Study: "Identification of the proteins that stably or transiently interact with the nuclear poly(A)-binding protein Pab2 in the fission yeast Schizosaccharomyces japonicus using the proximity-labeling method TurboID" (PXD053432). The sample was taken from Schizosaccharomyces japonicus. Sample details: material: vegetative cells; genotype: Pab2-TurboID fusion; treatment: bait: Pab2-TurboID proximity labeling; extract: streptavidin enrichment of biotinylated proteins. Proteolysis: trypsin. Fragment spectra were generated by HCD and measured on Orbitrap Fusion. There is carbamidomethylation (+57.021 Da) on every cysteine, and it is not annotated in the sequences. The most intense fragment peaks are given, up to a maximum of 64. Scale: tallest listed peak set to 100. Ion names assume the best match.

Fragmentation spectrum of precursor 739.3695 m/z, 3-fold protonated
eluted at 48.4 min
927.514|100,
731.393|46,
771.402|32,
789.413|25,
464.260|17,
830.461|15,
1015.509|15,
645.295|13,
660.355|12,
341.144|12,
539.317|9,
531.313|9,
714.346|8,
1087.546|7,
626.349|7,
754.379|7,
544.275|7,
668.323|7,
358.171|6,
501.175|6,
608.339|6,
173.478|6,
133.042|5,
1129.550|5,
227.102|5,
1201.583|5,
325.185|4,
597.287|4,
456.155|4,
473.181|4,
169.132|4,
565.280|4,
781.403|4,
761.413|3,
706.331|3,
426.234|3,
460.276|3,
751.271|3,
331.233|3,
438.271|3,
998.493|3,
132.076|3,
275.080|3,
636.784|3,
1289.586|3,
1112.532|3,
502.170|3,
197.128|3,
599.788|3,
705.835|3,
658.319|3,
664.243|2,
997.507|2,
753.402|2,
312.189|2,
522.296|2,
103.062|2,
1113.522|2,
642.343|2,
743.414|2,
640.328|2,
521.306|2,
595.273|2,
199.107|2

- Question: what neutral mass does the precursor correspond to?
  2215.087 Da. Working: subtract the proton mass 1.00728 from the m/z, then multiply by 3.

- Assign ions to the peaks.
  C(cam) immonium 133.042 | internal PV-CO 169.132 | internal PV 197.128 | b2 199.107 | internal PE 227.102 | internal NC 275.080 | b3 312.189 | internal PLN 325.185 | y3 331.233 | internal PEN 341.144 | b4 426.234 | internal PLNL 438.271 | y4 460.276 | y9++ 464.260 | internal PENC 501.175 | b5-H2O 521.306 | b5-NH3 522.296 | y5 531.313 | b5 539.317 | y10++ 544.275 | internal PVAEAE 597.287 | b6-H2O 608.339 | b6 626.349 | y6-H2O 642.343 | y6 660.355 | y13-NH3++ 705.835 | y13-NH3++ M+1 706.331 | y13++ 714.346 | y7 731.393 | a7 761.413 | b7-H2O 771.402 | b7 789.413 | y8 830.461 | y9 927.514 | b9 1015.509 | y10 1087.546 | b10-NH3 1112.532 | b10 1129.550 | y11 1201.583 | b11 1289.586

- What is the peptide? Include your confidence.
  TPLNLSYPENCPVAEAEALK
Conf.: very high, 99%

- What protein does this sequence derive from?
  Pyruvate decarboxylase (SJAG_04842, B6K7W8), residues 187 to 206 (other genes whose proteins hold it: 1).